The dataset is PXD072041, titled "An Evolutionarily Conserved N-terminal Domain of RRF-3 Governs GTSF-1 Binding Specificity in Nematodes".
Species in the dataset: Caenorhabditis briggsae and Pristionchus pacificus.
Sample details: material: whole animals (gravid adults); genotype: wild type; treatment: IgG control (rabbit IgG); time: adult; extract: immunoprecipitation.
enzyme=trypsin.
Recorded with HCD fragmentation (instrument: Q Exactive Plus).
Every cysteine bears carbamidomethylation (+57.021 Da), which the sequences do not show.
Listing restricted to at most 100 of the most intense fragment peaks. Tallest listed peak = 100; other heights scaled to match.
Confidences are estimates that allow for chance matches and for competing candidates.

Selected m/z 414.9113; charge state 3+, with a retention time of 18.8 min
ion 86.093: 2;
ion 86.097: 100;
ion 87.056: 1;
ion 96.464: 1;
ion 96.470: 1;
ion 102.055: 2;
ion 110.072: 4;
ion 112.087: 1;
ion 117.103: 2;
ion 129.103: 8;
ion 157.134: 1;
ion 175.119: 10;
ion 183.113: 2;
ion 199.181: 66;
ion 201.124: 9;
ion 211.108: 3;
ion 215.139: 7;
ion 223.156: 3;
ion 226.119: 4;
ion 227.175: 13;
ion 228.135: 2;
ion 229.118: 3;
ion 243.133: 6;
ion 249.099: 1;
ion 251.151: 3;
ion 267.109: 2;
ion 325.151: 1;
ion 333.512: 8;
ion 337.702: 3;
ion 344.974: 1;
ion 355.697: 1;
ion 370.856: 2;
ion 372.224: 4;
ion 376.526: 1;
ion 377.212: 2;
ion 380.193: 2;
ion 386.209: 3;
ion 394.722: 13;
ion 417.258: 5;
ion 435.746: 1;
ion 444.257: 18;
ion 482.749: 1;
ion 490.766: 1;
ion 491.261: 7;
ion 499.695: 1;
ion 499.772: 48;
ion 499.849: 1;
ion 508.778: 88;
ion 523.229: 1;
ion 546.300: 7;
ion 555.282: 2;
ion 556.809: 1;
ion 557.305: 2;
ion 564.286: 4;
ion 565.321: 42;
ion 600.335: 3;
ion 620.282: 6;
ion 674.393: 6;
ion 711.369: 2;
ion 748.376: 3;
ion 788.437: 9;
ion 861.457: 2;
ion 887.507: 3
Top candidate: LIEVNKENKR
Assignment confidence: confident
Other candidates: -
Modified residues: none; Chemical formula: C53H95N17O17; Calculated monoisotopic mass: 1241.7092 Da; Precursor mass error: +2.3 ppm; Explained intensity: 81%; Neutral mass: 1241.712 Da
Peak assignments:
86.10 → imm. L/I
508.78 → y8^2
199.18 → a2
499.77 → y8-H2O^2
565.32 → y9^2
444.26 → y7^2
394.72 → y6^2
227.18 → b2
175.12 → y1
201.12 → internal-EV-CO
788.44 → y6
546.30 → y4
674.39 → y5
417.26 → y3
386.21 → y6-NH3^2
211.11 → internal-EV-H2O
337.70 → y5^2
229.12 → internal-EV
887.51 → y7
102.06 → imm. E
435.75 → y7-NH3^2
556.81 → y9-NH3^2
87.06 → imm. N
112.09 → imm. R-NH3
Apparently also in the isolation window: IEHIKPSTCR (3+, m/z 414.22): b2 243.13, b3 380.19, y4 523.23, y5 620.28, y6 748.38, y7 861.46